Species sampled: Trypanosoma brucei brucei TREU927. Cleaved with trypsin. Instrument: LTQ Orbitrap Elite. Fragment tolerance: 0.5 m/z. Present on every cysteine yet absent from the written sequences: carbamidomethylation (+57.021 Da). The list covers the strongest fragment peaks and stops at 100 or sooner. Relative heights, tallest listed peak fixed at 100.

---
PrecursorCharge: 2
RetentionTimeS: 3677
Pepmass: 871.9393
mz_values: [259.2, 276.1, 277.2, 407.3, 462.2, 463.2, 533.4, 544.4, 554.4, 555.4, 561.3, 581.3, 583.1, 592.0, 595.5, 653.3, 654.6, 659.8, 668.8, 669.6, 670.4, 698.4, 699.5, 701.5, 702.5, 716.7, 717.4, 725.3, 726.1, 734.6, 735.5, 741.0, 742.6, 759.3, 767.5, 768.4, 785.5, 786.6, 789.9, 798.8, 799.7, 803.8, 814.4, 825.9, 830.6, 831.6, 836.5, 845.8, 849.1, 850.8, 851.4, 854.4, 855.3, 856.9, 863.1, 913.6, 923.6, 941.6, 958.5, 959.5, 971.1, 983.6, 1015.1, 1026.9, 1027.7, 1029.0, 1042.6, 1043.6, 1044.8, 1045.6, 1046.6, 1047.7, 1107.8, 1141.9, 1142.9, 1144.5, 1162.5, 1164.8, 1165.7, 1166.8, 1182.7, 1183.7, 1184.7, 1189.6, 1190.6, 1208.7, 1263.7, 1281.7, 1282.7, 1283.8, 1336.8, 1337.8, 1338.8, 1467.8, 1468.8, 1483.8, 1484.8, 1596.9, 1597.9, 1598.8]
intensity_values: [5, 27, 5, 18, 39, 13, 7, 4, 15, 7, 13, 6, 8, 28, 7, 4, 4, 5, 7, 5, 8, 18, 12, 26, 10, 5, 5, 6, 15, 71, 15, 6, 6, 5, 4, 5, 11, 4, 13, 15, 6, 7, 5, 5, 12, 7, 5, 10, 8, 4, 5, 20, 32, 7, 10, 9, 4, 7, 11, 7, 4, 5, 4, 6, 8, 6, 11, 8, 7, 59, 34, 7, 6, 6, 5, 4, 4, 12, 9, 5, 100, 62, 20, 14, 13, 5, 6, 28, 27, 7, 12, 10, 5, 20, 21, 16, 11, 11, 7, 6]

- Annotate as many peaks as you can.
  259.2 -> b2-NH3, 276.1 -> b2, 407.3 -> y3, 462.2 -> b3, 463.2 -> b3 iso1, 533.4 -> a4, 544.4 -> b4-NH3, 554.4 -> y4, 555.4 -> y4 iso1, 561.3 -> b4, 592.0 -> y9²⁺, 670.4 -> a5, 698.4 -> b5, 701.5 -> y5, 702.5 -> y5 iso1, 734.6 -> y11²⁺, 767.5 -> b6-H2O, 768.4 -> b6-NH3, 785.5 -> b6, 786.6 -> b6 iso1, 798.8 -> y12²⁺ or b12²⁺, 830.6 -> y6, 831.6 -> y6 iso1, 863.1 -> precursor-H2O²⁺, 913.6 -> b7, 941.6 -> y7-NH3, 958.5 -> y7, 959.5 -> y7 iso1, 1027.7 -> y8-H2O, 1042.6 -> b8, 1043.6 -> b8 iso1, 1045.6 -> y8, 1046.6 -> y8 iso1, 1182.7 -> y9, 1183.7 -> y9 iso1, 1189.6 -> b9, 1190.6 -> b9 iso1, 1263.7 -> y10-H2O, 1281.7 -> y10, 1282.7 -> y10 iso1, 1336.8 -> b10, 1337.8 -> b10 iso1, 1467.8 -> y11, 1468.8 -> y11 iso1, 1483.8 -> b11, 1484.8 -> b11 iso1, 1596.9 -> b12, 1597.9 -> b12 iso1

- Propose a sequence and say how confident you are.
  FQWVHSQEFFFLK [high]

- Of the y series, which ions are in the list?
  y3, y4, y5, y6, y7, y8, y9, y10 and y11.

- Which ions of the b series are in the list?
  b2, b3, b4, b5, b6, b7, b8, b9, b10, b11 and b12.

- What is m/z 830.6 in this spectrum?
  m/z 830.6: y6, the last 6 residues (EFFFLK), charge 1+.

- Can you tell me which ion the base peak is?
  Identity of m/z 1182.7: y9 - the last 9 residues (HSQEFFFLK), charge 1+.